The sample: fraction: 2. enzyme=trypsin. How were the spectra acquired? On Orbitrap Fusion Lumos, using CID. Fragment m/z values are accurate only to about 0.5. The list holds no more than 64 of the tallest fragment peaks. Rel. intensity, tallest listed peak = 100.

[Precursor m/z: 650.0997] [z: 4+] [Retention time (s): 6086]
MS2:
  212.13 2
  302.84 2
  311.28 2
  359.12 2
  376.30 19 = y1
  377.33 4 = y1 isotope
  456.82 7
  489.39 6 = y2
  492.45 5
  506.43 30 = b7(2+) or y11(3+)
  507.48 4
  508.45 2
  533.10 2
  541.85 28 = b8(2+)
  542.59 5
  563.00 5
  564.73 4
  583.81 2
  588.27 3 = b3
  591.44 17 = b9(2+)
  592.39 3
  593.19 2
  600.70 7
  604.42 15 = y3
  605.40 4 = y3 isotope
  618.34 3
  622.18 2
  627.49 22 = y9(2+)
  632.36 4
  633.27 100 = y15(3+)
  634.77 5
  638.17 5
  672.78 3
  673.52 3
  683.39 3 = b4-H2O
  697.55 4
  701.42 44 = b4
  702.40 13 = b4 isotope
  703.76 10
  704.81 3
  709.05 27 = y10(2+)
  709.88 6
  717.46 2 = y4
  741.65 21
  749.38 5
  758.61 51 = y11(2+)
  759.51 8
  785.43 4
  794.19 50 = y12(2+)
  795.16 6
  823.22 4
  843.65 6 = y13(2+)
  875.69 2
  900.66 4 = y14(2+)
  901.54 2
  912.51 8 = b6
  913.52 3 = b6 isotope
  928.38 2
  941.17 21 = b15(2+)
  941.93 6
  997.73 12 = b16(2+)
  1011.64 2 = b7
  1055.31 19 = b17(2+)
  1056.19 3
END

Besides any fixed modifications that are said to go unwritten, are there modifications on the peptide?
Yes. Modification entry: a TMT 6/10/11-plex tag on the N-terminus and a TMT 6/10/11-plex tag on K19.

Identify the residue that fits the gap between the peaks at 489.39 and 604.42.
Subtraction gives 115.03, which matches the residue mass of aspartate (D) (115.03).

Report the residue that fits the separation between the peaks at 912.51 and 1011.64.
The gap equals 99.13 and corresponds to valine (V), which has a residue mass of 99.07.

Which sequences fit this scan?
(tmt)-NEDIPNVAVYPHNGMIDLK(tmt) - 99%